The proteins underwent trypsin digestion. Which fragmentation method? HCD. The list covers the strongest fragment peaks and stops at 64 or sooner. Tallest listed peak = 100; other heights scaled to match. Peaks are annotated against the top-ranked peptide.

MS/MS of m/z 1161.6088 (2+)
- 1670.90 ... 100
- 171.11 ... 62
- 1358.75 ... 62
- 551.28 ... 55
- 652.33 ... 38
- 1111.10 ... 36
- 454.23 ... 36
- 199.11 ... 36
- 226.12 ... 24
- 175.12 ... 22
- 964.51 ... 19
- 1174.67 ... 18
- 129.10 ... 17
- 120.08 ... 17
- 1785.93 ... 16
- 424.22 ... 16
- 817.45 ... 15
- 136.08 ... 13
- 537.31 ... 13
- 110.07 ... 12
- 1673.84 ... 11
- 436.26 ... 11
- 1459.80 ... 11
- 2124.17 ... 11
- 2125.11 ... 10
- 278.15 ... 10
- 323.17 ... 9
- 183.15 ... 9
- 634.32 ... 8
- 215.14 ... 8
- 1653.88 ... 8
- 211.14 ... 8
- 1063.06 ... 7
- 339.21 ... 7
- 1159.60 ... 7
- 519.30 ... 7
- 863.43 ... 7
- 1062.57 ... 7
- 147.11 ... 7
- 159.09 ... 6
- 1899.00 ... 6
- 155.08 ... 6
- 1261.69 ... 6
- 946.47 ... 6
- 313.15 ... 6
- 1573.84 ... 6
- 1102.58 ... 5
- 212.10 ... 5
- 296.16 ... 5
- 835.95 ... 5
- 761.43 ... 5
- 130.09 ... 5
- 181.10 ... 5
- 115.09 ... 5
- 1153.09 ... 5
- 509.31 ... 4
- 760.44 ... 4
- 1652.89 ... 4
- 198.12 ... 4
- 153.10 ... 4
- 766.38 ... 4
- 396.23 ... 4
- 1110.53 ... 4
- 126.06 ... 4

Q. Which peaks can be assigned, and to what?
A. y1 = 175.12, y8 = 760.44, y9 = 817.45, y10 = 964.51, y12 = 1174.67, y13 = 1261.69, y14 = 1358.75, y15 = 1459.80, y16 = 1573.84, y17 = 1670.90, y17^2 = 835.95, y18 = 1785.93, y19 = 1899.00, y21^2 = 1062.57, y22^2 = 1111.10, b2 = 199.11, b3 = 296.16, b4 = 424.22, b5 = 537.31, b6 = 652.33, b8 = 863.43, y17-H2O = 1652.89, y17-NH3 = 1653.88, y22-NH3^2 = 1102.58, b2-H2O = 181.10, b3-H2O = 278.15, b5-H2O = 519.30, b6-H2O = 634.32, b9-H2O = 946.47, a2 = 171.11, a5 = 509.31, p-NH3^2 = 1153.09, int. PI-CO = 183.15, int. PQ-CO = 198.12, int. PI = 211.14, int. PN = 212.10, int. PQ = 226.12, int. PNT = 313.15, int. PPQ = 323.17, int. PQL = 339.21, int. PPQL = 436.26, int. PQLD = 454.23, int. PPQLD = 551.28, imm F = 120.08

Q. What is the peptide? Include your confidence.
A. TPPQLDPNTPSPIFGGSTGGLLR 0.99

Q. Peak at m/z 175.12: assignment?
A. mz=175.12; ion=y1; description=the last residue (R), charge 1+

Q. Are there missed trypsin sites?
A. No missed sites.